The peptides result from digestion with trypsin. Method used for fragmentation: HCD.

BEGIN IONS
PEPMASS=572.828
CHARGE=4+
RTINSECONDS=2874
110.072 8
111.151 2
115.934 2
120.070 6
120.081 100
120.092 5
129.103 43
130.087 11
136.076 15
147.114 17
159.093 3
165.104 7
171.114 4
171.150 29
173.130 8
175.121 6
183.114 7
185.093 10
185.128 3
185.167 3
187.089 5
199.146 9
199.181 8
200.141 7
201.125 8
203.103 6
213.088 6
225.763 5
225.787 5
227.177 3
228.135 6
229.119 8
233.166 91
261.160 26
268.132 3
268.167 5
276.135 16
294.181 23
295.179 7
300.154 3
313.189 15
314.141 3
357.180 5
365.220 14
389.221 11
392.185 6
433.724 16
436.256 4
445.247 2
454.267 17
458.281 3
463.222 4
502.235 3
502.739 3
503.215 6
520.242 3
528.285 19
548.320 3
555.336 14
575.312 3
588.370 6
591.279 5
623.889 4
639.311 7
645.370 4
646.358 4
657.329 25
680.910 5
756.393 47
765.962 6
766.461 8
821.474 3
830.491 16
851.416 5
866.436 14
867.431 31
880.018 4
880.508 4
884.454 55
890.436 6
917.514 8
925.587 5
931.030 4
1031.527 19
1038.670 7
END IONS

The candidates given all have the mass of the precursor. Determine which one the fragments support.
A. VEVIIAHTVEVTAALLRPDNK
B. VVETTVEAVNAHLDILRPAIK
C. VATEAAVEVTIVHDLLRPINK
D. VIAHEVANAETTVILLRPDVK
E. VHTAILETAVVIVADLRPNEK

Result: B, VVETTVEAVNAHLDILRPAIK. Compare the matched b and y ions: 5 for A, 11 for B, 3 for C, 1 for D and 1 for E.

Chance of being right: 0.99
Matched peaks:
233.166	y6 3+
129.103	y1-H2O
171.150	a2
147.114	y1
830.491	y15 2+
130.087	y1-NH3
199.146	b2
110.072	immonium H
766.461	y14 2+ M+1
1038.670	y9
588.370	y10 2+
765.962	y14 2+
925.587	y8
680.910	y12 2+
623.889	y11 2+
880.018	y16 2+
821.474	y15-H2O 2+
300.154	int(VEA)
Probable second peptide in the scan: LFQVEYAFK [z=2] - b2 261.160, y2 294.181, y3 365.220, b3 389.221, y4 528.285, y5 657.329, y6 756.393, y7 884.454, y8 1031.527